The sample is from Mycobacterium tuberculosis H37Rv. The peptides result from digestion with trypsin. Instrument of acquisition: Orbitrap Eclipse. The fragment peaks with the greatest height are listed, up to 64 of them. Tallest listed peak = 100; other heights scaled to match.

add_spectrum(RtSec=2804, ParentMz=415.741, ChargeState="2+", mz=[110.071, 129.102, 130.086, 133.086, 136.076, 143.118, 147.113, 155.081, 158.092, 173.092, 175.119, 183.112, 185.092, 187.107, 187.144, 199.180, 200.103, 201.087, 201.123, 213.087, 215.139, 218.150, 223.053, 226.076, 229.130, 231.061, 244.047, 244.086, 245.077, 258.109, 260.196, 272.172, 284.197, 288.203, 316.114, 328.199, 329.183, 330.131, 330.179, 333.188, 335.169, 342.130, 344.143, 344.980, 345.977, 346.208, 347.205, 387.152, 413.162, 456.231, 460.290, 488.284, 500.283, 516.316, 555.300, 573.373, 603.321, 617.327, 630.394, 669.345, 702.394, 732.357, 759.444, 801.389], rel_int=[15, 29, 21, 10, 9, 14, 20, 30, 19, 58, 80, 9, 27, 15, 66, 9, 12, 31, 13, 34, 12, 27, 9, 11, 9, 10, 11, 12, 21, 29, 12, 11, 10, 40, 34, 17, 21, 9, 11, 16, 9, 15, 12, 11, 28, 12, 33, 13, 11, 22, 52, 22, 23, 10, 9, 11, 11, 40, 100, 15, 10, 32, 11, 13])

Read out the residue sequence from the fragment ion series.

Precursor (2+) at m/z 415.741: neutral mass 829.467 Da.

Reading the y ions from the C-terminus, with water plus a proton (19.018) as the start:
y1 175.119: +156.101 = R
y3 347.205: +172.086 = a gap consistent with A + T
y4 460.290: +113.085 = L/I
y5 573.373: +113.083 = L/I
y6 630.394: +57.021 = G
y7 759.444: +129.050 = E
Interval from the last y ion to the full peptide (MH+): 71.03 = A

b ions, from the N-terminus, starting at a proton (1.007):
b2 201.087: +200.080 = a gap consistent with A + E
b3 258.109: +57.022 = G

So far the sequence reads AEGLL[172.086]R, with masses in place of the unread parts. Leu and Ile weigh the same, so both are written L.

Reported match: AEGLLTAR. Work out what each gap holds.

- TA: calculated 172.085, observed 172.086
Calculated mass 829.466 Da; observed 829.467 Da.

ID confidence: confident, 99%
Ion assignments: 158.092 y1-NH3, 173.092 a2, 175.119 y1, 201.087 b2, 229.130 y2-NH3, 258.109 b3, 284.197 int(GLL), 330.179 y3-NH3, 347.205 y3, 460.290 y4, 573.373 y5, 630.394 y6, 759.444 y7
Likely co-fragmented peptide: IDDVMNVSGHR/3 at m/z 414.87, with 344.143 b3, 456.231 y4, 555.300 y5, 669.345 y6